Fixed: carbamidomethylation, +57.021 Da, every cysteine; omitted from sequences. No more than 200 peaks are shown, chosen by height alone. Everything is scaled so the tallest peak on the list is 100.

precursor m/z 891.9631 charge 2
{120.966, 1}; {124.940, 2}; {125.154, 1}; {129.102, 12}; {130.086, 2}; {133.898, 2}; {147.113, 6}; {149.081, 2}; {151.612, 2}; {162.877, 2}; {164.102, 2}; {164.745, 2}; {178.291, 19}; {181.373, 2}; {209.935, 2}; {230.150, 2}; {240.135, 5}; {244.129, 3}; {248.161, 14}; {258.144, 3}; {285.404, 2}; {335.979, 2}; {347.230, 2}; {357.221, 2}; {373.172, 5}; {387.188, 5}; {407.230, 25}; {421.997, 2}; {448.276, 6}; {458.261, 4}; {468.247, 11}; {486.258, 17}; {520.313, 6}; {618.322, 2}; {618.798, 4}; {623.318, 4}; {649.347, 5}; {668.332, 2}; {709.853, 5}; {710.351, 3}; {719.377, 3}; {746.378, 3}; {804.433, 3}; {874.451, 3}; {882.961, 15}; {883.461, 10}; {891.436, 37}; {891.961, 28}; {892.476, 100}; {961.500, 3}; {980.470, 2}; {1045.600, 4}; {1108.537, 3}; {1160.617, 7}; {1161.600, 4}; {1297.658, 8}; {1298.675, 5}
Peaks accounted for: 147.113 y1 +K, 248.161 y2 +T, 347.230 y3 +V, 448.276 y4 +T, 1045.600 y9, 1160.617 y10 +D, 649.347 y11^2 +H, 258.144 b2 +EK, 387.188 b3 +E, 486.258 b4 +V, 623.318 b5 +H, 1108.537 b9, 618.798 b10^2 +Q, 668.332 b11^2 +V, 129.102 y1-H2O, 130.086 y1-NH3, 240.135 b2-H2O, 468.247 b4-H2O, 709.853 b12-H2O^2, 230.150 a2, 458.261 a4, 882.961 precursor-H2O^2, 710.351 b12-H2O^2 M+1, 883.461 precursor-H2O^2 M+1
ID: EKEVHDLQEQVTVTK
Confidence in the match: 99%
Not ruled out: nothing close
Modifications: none
Chemical formula: C76H127N21O28
Calculated mass: 1781.9159 Da
Error: -2.4 ppm
Share of listed intensity explained: 34%
Backbone bonds with an ion: 11 of 14
Species: Mus musculus

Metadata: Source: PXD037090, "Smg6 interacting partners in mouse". Organism(s): Mus musculus. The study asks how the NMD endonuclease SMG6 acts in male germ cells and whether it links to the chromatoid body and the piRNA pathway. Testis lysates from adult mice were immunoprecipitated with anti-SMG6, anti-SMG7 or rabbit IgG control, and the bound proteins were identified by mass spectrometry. Conditions of this sample: material: chromatoid body from testis; genotype: control (Smg6 floxed, Ngn3-Cre negative); extract: DDX4 immunoprecipitation (chromatoid body isolation). Digestion: trypsin. Mass spectrometer LTQ Orbitrap Elite, fragmentation HCD.